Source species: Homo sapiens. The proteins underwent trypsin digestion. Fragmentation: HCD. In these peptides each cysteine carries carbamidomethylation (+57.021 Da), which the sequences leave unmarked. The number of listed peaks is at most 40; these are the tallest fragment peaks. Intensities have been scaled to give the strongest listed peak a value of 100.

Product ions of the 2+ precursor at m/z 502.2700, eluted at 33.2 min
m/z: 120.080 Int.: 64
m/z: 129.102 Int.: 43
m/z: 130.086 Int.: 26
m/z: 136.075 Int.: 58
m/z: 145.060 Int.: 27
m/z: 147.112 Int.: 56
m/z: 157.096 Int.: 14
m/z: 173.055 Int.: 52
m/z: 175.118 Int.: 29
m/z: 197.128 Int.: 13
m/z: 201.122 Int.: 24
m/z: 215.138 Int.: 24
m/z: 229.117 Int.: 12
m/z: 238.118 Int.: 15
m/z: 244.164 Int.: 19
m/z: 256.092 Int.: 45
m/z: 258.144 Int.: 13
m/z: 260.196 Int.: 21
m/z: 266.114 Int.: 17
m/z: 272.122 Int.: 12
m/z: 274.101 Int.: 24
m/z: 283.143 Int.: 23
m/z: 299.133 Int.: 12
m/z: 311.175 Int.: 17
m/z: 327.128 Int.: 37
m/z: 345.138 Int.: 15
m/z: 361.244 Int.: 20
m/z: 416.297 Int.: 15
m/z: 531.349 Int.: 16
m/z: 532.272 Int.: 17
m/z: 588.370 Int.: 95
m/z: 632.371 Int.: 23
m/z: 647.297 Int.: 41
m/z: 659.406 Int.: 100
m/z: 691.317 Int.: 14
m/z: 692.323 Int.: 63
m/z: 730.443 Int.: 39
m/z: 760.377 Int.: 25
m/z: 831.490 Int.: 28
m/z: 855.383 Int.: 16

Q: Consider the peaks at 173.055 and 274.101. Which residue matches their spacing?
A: The step is 101.046; threonine (T) has residue mass 101.048 and matches it.

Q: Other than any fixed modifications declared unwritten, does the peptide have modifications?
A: Yes (carbamylation on the N-terminus).

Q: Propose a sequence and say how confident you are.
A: [Carbamyl]-ETAAGGLTLK
Match probability: 0.99
Also possible: none

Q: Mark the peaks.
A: 659.406 y7; 588.370 y6; 147.112 y1; 173.055 b1; 256.092 b2-H2O; 129.102 y1-H2O; 730.443 y8; 327.128 b3-H2O; 831.490 y9; 145.060 a1; 130.086 y1-NH3; 215.138 LT internal; 274.101 b2; 260.196 y2; 361.244 y3; 531.349 y5; 345.138 b3; 197.128 LT-H2O internal